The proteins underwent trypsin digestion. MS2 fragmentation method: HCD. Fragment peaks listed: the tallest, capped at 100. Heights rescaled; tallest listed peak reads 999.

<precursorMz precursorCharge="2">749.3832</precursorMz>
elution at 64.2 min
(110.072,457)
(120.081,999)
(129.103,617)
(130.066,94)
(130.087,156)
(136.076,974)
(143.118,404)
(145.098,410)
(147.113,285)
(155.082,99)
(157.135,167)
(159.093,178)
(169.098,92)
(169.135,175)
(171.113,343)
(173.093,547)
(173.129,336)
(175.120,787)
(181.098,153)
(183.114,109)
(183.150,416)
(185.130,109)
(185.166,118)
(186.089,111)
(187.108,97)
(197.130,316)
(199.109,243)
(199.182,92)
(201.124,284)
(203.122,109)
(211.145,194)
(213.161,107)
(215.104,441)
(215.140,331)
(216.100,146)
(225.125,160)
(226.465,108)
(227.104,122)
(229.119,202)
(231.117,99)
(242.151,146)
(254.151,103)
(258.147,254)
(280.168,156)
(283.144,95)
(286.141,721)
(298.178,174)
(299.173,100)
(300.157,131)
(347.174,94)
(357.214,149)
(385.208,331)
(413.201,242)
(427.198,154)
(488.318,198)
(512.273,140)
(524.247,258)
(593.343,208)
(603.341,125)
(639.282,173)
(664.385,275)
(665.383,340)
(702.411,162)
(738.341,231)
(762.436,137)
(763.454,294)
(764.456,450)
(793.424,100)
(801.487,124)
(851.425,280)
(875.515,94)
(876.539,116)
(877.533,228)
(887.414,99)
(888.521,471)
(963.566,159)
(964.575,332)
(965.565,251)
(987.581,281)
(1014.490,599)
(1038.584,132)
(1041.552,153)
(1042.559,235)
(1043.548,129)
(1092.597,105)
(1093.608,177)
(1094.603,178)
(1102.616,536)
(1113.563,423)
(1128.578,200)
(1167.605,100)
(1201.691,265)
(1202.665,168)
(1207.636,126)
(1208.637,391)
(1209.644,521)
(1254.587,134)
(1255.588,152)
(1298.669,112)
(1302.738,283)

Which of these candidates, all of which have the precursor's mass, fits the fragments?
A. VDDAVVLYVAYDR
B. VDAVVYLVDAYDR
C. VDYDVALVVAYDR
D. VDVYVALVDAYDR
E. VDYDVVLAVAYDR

Answer B: VDAVVYLVDAYDR.

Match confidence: 0.99
Explained peaks:
136.076 imm(Y)
175.120 y1
187.108 a2
215.104 b2
258.147 a3
286.141 b3
357.214 a4
385.208 b4
524.247 y4
639.282 y5
738.341 y6
851.425 y7
1014.490 y8
1113.563 y9
1208.637 b11
1209.644 b11 M+1
Probable second peptide in the scan: VPTVDVSVVDLTVR, charge 2, m/z 749.93; its peaks: b2 197.130, b3 298.178, y4 488.318, b5 512.273, y7 801.487, y8 888.521, y10 1102.616, y11 1201.691, y12 1302.738